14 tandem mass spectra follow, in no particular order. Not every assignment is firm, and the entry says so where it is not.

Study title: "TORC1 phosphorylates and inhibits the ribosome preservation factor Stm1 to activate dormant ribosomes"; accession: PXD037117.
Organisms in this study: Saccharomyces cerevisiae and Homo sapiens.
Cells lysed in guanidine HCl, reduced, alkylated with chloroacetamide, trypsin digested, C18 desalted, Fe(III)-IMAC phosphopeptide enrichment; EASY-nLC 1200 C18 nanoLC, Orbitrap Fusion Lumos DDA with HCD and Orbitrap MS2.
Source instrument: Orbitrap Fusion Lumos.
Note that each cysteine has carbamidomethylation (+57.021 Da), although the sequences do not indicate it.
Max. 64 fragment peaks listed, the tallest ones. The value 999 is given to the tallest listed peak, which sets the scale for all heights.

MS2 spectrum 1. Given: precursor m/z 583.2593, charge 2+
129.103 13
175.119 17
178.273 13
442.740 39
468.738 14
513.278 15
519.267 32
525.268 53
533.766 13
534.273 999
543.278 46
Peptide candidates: no confident match

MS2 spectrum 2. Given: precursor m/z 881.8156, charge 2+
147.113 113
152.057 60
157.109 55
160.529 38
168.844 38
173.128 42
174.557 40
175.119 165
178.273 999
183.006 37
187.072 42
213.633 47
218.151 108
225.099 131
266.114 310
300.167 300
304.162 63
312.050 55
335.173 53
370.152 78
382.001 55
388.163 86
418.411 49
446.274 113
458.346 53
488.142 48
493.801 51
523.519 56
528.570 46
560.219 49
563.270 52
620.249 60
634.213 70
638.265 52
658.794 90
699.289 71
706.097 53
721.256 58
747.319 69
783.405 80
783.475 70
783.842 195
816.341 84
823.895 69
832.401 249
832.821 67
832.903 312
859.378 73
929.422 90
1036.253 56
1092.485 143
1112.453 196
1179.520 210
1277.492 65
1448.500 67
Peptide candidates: no confident match

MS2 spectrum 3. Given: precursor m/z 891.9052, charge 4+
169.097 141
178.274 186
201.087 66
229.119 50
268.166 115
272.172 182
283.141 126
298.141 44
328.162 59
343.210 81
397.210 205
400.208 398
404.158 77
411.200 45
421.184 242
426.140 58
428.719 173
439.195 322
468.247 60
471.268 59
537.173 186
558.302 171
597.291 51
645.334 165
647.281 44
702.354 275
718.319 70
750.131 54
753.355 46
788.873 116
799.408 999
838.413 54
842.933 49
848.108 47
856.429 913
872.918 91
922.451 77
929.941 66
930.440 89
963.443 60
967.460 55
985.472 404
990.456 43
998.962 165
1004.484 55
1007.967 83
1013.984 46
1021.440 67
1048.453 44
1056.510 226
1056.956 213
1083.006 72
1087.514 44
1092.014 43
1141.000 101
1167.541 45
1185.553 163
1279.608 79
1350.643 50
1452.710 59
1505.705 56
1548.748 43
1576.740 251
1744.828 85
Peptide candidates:
  SS[+79.9663]PGQPEAGPEGAQERPSQAAPAVEAEGPGSSQAPR - 85%
  S[+79.9663]SPGQPEAGPEGAQERPSQAAPAVEAEGPGSSQAPR - 5%
The doubt is over which residue is modified.
Explained intensity: 72%
Interpreted peaks (first sequence): {"internal AP": 169.097, "internal EA": 201.087, "internal VE": 229.119, "internal PAV": 268.166, "y2": 272.172, "internal PGQ": 283.141, "internal PEA": 298.141, "y3": 343.210, "internal PAVE": 397.210, "y8++": 400.208, "y9++": 428.719, "b5-H3PO4": 439.195, "internal PAVEA": 468.247, "y4": 471.268, "b5": 537.173, "y5": 558.302, "internal PAVEAE": 597.291, "y6": 645.334, "y7": 702.354, "y8": 799.408, "y9-H2O": 838.413, "y9": 856.429, "y10-H2O": 967.460, "y10": 985.472, "b21-H3PO4++": 1007.967, "b20++": 1021.440, "y11": 1056.510, "b21++": 1056.956, "b23-H3PO4++": 1092.014, "b23++": 1141.000, "y12-H2O": 1167.541, "y12": 1185.553, "y15": 1452.710}

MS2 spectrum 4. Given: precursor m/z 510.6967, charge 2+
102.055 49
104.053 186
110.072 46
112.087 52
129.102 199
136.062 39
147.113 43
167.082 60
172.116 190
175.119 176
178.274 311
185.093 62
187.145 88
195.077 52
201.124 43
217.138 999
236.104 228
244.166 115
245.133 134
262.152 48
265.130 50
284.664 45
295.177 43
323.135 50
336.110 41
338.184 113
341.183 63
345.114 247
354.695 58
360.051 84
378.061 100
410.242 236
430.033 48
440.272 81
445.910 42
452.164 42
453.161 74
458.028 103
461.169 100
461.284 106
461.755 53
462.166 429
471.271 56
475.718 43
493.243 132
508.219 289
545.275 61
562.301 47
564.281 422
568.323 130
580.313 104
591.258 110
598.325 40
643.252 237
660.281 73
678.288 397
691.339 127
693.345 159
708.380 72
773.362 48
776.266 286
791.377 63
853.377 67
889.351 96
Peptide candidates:
  MIST[+79.9663]PS[+79.9663]PK - 95%
Explained intensity: 38%
Interpreted peaks: {"imm M": 104.053, "y1-H2O": 129.102, "y1": 147.113, "a2": 217.138, "y2": 244.166, "b2": 245.133, "y4-H3PO4": 410.242, "y4": 508.219, "y5-H3PO4": 591.258, "y6-H3PO4": 678.288, "y6": 776.266, "y7-H3PO4": 791.377, "y7": 889.351}

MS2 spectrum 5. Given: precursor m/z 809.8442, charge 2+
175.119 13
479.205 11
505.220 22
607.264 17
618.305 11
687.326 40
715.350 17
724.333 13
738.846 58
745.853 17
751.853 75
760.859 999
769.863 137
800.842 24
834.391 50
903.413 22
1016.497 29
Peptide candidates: unassigned

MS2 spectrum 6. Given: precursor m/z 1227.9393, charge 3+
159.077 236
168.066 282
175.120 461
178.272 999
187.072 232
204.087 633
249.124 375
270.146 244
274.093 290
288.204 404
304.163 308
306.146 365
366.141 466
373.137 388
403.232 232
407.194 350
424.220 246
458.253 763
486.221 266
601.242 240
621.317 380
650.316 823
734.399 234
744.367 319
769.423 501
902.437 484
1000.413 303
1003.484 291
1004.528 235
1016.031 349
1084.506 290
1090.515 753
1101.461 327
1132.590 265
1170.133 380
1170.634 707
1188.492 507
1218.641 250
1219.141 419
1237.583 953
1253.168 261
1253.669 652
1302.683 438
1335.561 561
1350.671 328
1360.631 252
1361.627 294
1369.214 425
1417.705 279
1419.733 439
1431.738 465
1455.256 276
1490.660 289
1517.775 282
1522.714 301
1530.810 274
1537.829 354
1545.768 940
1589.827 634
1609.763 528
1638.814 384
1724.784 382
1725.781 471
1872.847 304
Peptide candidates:
  SAFTPATATGSSPS[+79.9663]PVLGQGEKVEGLQAQALYPWR - 80%
  SAFTPATATGSS[+79.9663]PSPVLGQGEKVEGLQAQALYPWR - 15%
The doubt is over which residue is modified.
Interpreted peaks (first sequence): {"b2": 159.077, "y1": 175.120, "internal TPA": 270.146, "b3": 306.146, "b4": 407.194, "y3": 458.253, "y4": 621.317, "y5": 734.399, "y8": 1004.528, "y9": 1132.590, "y21++": 1170.133, "y21++ isotope": 1170.634, "y23-H3PO4++": 1253.168, "y23-H3PO4++ isotope": 1253.669, "y11": 1302.683, "y26++": 1417.705, "y12": 1431.738, "y13": 1530.810, "y29-NH3++": 1545.768}

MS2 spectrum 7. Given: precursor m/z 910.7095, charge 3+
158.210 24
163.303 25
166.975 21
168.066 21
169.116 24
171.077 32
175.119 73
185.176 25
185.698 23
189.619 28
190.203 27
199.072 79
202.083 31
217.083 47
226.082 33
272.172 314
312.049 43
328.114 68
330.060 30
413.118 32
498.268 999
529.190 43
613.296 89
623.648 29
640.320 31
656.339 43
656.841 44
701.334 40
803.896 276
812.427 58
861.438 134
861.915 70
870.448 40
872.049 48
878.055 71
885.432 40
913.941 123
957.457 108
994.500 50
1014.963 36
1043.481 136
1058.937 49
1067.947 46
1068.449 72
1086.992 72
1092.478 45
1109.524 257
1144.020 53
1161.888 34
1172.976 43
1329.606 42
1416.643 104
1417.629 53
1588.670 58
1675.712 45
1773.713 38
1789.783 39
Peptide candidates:
  ESENSGDSGYPS[+79.9663]EKRGELDDPEPR - 99%
Explained intensity: 64%
Interpreted peaks: {"y1": 175.119, "b2-H2O": 199.072, "internal NS": 202.083, "b2": 217.083, "y2": 272.172, "b3-H2O": 328.114, "y4": 498.268, "b5-H2O": 529.190, "y5": 613.296, "y11++": 656.339, "y11++ isotope": 656.841, "y14-H3PO4++": 803.896, "parent-H3PO4+++": 878.055, "y15-H3PO4++": 885.432, "y16-H3PO4++": 913.941, "y17-H3PO4++": 957.457, "y18-H3PO4++": 1014.963, "y19-H3PO4++": 1043.481, "b20-H3PO4++": 1067.947, "b20-H3PO4++ isotope": 1068.449, "y20-H3PO4++": 1086.992, "y19++": 1092.478, "y21-H3PO4++": 1144.020}

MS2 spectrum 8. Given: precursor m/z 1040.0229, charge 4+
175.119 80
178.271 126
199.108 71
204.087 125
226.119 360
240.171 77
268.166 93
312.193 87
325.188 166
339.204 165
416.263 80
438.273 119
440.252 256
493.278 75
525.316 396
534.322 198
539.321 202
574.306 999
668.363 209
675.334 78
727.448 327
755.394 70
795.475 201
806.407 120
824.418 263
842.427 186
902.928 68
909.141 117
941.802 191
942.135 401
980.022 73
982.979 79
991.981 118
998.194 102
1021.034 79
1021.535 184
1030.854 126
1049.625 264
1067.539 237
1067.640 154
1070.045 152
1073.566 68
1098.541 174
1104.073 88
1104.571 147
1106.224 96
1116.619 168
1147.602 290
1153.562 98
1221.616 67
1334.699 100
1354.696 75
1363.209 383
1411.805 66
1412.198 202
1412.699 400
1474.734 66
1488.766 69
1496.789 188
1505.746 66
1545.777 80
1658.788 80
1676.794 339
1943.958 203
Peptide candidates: no peptide assigned

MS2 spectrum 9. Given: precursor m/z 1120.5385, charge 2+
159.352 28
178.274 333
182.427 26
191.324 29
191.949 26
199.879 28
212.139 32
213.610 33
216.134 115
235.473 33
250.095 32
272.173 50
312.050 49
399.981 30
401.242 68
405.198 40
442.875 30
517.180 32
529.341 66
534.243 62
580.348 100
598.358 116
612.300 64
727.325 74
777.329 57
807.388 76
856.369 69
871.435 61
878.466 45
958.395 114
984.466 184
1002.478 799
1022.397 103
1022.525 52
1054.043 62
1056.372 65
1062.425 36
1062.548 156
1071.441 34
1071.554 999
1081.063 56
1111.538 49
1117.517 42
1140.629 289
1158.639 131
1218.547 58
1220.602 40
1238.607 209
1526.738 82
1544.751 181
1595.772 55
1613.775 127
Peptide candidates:
  ISLSKS[+79.9663]PTKTDPKNEEEEK - 98%
Explained intensity: 69%
Interpreted peaks: {"internal SK": 216.134, "b4": 401.242, "y3": 405.198, "internal EEEE": 517.180, "b5": 529.341, "y4": 534.243, "b6-H3PO4": 598.358, "internal PKNEEE": 727.325, "y6": 777.329, "y14-H3PO4++": 807.388, "y14++": 856.369, "y15-H3PO4++": 871.435, "y8-H2O": 984.466, "y8": 1002.478, "b9": 1022.525, "parent-H3PO4++": 1071.554, "parent-H2O++": 1111.538, "y9": 1117.517, "b11-H3PO4": 1140.629, "y10": 1218.547, "b11-H2O": 1220.602, "b11": 1238.607, "y13-H2O": 1526.738, "y13": 1544.751, "y14-H3PO4": 1613.775}

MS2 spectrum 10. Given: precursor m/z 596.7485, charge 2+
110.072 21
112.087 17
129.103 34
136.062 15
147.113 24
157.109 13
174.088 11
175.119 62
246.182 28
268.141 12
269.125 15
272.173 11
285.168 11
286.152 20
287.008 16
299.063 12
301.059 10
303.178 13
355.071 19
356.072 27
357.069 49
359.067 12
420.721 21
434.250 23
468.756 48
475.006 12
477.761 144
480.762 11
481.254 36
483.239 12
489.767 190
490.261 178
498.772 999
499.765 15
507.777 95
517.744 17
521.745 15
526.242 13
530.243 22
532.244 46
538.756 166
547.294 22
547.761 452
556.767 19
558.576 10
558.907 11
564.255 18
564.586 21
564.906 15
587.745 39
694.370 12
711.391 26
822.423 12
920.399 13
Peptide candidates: no reliable match

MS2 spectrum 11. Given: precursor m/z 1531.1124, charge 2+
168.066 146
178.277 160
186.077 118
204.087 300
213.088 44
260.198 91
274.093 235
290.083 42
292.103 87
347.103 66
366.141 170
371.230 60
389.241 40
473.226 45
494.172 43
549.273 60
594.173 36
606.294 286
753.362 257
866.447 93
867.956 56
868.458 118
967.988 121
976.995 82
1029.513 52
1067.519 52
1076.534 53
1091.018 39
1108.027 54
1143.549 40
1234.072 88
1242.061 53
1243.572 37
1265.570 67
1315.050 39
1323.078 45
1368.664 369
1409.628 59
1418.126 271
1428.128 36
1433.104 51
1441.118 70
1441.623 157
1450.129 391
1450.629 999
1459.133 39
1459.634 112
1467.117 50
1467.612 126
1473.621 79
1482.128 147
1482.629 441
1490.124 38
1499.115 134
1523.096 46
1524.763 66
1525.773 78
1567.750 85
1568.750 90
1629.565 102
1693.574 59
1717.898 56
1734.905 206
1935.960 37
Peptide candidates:
  [+42.0106]-M[+15.9949]EDSM[+15.9949]DMDMS[+79.9663]PLRPQNYLFGCELK - 60%
  [+42.0106]-M[+15.9949]EDSMDM[+15.9949]DMS[+79.9663]PLRPQNYLFGCELK - 25%
  [+42.0106]-M[+15.9949]EDS[+79.9663]M[+15.9949]DMDMSPLRPQNYLFGCELK - 5%
The doubt is over which residue is modified.
Interpreted peaks (first sequence): {"y2": 260.198, "internal GCE": 347.103, "y3-H2O": 371.230, "y3": 389.241, "internal FGCE": 494.172, "y4": 549.273, "y5": 606.294, "y6": 753.362, "y7": 866.447, "y14++": 867.956, "y16-H3PO4++": 967.988, "y8": 1029.513, "y18-H3PO4++": 1091.018, "y9": 1143.549, "y21-H3PO4++": 1265.570, "y22-H3PO4++": 1323.078, "y11": 1368.664, "parent-H3PO4++": 1482.128, "parent-H3PO4++ isotope": 1482.629, "parent-CH4SO++": 1499.115, "y12": 1524.763, "y12 isotope": 1525.773, "b13-CH4SO": 1629.565, "b13": 1693.574, "y14": 1734.905}

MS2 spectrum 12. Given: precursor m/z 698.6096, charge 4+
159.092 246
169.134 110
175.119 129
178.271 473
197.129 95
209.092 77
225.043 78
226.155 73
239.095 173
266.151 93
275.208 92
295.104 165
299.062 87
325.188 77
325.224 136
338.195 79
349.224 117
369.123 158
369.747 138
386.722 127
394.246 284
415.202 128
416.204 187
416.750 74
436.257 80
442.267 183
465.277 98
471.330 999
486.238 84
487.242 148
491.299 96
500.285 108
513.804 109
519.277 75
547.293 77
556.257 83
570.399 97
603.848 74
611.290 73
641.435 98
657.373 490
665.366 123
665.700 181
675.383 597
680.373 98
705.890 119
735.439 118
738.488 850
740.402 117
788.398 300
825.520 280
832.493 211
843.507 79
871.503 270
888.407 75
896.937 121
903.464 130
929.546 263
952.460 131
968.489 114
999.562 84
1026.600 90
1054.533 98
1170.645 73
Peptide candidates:
  KPPAPPSPVQSQS[+79.9663]PSTNWSPAVPVKK - 80%
  KPPAPPSPVQSQSPS[+79.9663]TNWSPAVPVKK - 10%
The doubt is over which residue is modified.
Interpreted peaks (first sequence): {"imm W": 159.092, "internal PV-CO": 169.134, "internal PV": 197.129, "b2": 226.155, "internal PPA": 266.151, "y2": 275.208, "internal PVQ": 325.188, "internal PVK": 325.224, "b7++": 338.195, "y7++": 369.747, "b8++": 386.722, "b4": 394.246, "b9++": 436.257, "y4": 471.330, "b5": 491.299, "b10++": 500.285, "internal PPAPPS": 547.293, "y5": 570.399, "y6": 641.435, "b7": 675.383, "y13++": 705.890, "y7": 738.488, "y14-H3PO4++": 740.402, "y8": 825.520, "a9": 843.507, "b9": 871.503, "y16++": 896.937, "y17-NH3++": 952.460, "b10": 999.562}

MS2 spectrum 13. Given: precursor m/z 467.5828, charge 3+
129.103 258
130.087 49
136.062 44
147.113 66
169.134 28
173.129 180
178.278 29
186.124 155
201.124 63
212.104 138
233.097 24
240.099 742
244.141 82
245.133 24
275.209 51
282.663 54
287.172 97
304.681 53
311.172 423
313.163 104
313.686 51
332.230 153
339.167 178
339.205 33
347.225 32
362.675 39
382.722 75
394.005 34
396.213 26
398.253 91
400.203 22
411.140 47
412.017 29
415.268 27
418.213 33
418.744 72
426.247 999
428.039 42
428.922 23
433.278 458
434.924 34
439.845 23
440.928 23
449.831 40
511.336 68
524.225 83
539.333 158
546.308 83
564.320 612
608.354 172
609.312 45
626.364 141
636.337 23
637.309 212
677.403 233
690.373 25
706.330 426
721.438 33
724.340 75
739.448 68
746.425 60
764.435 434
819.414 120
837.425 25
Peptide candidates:
  RSS[+79.9663]LLSLMTGKK - 98%
Explained intensity: 71%
Interpreted peaks: {"y1-H2O": 129.103, "y1-NH3": 130.087, "y1": 147.113, "internal LS-CO": 173.129, "internal GK": 186.124, "internal LS": 201.124, "internal MT": 233.097, "b2": 244.141, "internal LM": 245.133, "y2": 275.209, "y5++": 282.663, "internal TGK": 287.172, "b3-H3PO4": 313.163, "b6-H3PO4++": 313.686, "y3": 332.230, "y6++": 339.205, "b6++": 362.675, "y7++": 382.722, "b3": 411.140, "y4-H2O": 415.268, "internal MTGK": 418.213, "b4-H3PO4": 426.247, "y4": 433.278, "parent-H3PO4+++": 434.924, "b4": 524.225, "b5-H3PO4": 539.333, "y5-H2O": 546.308, "y5": 564.320, "a5": 609.312, "b6-H3PO4": 626.364, "b5": 637.309, "y6": 677.403, "b6-H2O": 706.330, "b6": 724.340, "b7-H3PO4": 739.448, "y7-H2O": 746.425, "y7": 764.435, "b7-H2O": 819.414, "b7": 837.425}

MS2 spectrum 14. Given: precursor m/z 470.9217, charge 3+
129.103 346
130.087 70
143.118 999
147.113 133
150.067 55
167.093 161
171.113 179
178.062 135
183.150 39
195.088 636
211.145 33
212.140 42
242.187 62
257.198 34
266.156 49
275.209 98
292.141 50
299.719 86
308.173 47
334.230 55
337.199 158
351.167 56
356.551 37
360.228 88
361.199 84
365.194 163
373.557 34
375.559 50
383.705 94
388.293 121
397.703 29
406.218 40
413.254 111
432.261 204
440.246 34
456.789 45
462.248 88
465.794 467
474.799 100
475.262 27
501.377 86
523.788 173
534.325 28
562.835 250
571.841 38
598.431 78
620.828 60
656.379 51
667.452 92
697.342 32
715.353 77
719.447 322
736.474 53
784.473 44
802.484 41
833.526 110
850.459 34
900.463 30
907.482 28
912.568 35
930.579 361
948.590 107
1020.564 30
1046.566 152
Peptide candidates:
  GLGHPPSS[+79.9663]PLLKK - 95%
Explained intensity: 47%
Interpreted peaks: {"y1-H2O": 129.103, "y1-NH3": 130.087, "a2": 143.118, "y1": 147.113, "b2": 171.113, "y2-H2O": 257.198, "y2": 275.209, "internal GHP": 292.141, "y5++": 299.719, "internal LGH": 308.173, "y6-H3PO4++": 334.230, "a4": 337.199, "b4": 365.194, "y3": 388.293, "b5": 462.248, "y9-H3PO4++": 474.799, "y8++": 475.262, "y4": 501.377, "y9++": 523.788, "y11-H3PO4++": 571.841, "y5": 598.431, "y11++": 620.828, "y6-H3PO4": 667.452, "b8-H3PO4": 715.353, "y9-H3PO4": 948.590, "y9": 1046.566}